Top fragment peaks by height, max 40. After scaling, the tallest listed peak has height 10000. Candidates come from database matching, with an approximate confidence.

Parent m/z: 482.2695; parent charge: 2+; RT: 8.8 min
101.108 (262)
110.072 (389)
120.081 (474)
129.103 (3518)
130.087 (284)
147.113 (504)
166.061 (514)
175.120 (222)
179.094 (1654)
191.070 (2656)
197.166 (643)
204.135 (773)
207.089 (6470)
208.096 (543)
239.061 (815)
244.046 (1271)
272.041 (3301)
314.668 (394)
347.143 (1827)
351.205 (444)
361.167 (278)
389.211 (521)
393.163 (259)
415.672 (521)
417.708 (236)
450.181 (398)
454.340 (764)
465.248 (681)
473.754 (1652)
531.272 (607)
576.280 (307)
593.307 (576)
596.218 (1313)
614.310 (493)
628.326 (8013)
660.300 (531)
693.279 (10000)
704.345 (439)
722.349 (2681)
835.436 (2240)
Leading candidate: KIEQNFGK
Confidence: 0.99
Formula: C43H70N12O13 | Cleavages seen: 7 of 7 | From protein: Protein RecA (recA, A0A1M6B8S5) | Position in protein: 30-37 | Measured neutral mass: 962.524 Da | Specificity: one end was not made by the enzyme | Order taken from the database: none
Fragment assignments: 129.103 = y1-H2O | 722.349 = y6 | 835.436 = y7 | 473.754 = p-NH3++ | 204.135 = y2 | 465.248 = y4 | 593.307 = y5 | 147.113 = y1 | 120.081 = immonium F | 351.205 = y3 | 704.345 = y6-H2O | 576.280 = y5-NH3 | 130.087 = y1-NH3 | 101.108 = a1

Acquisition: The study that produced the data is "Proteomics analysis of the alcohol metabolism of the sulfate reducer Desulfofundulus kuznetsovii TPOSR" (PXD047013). Derived from Desulfofundulus sp. TPOSR. Conditions of this sample: strain: TPOSR (DSM 110707); genome: GCF_011393055.1; material: cells; time: mid-exponential phase. Digested with trypsin. The mass spectrometer used was Orbitrap Exploris 480, with HCD as the fragmentation method.